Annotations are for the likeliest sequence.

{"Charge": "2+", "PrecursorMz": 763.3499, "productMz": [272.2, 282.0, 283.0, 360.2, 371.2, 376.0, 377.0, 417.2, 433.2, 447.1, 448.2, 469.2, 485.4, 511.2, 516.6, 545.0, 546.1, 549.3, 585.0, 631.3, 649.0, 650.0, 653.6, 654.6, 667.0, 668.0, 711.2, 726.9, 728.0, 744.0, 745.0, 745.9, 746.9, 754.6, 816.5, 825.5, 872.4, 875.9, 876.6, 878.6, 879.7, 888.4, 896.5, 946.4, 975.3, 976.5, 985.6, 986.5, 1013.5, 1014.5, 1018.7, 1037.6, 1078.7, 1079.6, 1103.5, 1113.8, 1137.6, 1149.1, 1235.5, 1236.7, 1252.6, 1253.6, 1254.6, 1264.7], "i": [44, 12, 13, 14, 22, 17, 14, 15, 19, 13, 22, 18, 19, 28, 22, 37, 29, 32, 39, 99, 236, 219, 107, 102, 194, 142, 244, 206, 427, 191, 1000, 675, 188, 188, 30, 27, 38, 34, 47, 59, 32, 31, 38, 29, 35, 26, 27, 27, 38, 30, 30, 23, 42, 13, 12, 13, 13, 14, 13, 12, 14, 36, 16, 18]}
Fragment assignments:
y9: 946.4
y12: 1253.6
b9: 985.6
b13^2+: 711.2
precursor-18^2+: 754.6
y12 isotope: 1254.6
Best hit: [+57.0215]-SKSGYSFNGSYGKS (uncertain) / SK[+57.0215]SGYSFNGSYGKS (outside chance)
These differ only in where the modification sits.
Measured neutral mass: 1524.685 Da

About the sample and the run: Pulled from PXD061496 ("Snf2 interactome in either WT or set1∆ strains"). Taxonomy: Saccharomyces cerevisiae. The sample: material: Snf2-GFP affinity purification; extract: GFP nanobody pull-down, in-gel trypsin digest. The digestion used trypsin. MS/MS acquired on Orbitrap Fusion. MS2 resolution: low (0.5 m/z tolerance).